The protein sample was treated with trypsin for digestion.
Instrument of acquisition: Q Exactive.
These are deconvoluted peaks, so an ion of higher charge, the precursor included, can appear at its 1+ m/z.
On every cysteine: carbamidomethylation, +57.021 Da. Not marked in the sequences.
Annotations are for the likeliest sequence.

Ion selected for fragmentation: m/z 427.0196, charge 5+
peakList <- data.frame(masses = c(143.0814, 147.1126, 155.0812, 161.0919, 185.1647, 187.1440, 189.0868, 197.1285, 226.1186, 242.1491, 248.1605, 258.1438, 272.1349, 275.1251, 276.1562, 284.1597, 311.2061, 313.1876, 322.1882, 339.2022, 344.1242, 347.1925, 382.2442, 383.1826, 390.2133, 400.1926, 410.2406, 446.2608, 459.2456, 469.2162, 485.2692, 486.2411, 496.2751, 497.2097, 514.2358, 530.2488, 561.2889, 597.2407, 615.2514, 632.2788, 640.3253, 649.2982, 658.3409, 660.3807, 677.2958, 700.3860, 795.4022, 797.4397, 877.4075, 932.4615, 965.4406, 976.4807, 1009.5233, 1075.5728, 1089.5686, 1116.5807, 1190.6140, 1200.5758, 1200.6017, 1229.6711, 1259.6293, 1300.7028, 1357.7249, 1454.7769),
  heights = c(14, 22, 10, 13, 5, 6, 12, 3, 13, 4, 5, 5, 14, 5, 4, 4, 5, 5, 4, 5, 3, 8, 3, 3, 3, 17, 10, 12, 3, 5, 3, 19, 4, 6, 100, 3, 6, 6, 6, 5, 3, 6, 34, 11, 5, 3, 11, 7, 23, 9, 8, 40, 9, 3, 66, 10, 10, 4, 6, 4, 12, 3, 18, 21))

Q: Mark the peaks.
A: 147.11 (y1), 155.08 (internal PG), 226.12 (internal PGA), 242.15 (internal GAI), 258.14 (y2-H2O), 272.13 (b2), 275.13 (internal HH), 276.16 (y2), 313.19 (internal GAIA), 322.19 (internal AIH), 339.20 (internal PGAI), 347.19 (y3), 400.19 (b3), 410.24 (internal PGAIA), 446.26 (y4), 459.25 (internal AIHH), 486.24 (a4), 497.21 (b4-NH3), 514.24 (b4), 561.29 (y5), 640.33 (y6-H2O), 658.34 (y6), 677.30 (b5), 795.40 (y7), 932.46 (y8), 1116.58 (y10), 1229.67 (y11), 1300.70 (y12), 1357.72 (y13), 1454.78 (y14)

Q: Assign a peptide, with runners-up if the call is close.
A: RDQNYPGAIAIHHPN(deam)VAEK, probability 99%

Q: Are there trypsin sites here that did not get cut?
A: Yes, 1: after R1.

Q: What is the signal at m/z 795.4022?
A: Ion: y7. m/z: 795.4022. Corresponds to the last 7 residues (HPNVAEK), charge 1+.

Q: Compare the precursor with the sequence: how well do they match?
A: Calculation gives m/z 427.0194, hence an error of +0.5 ppm.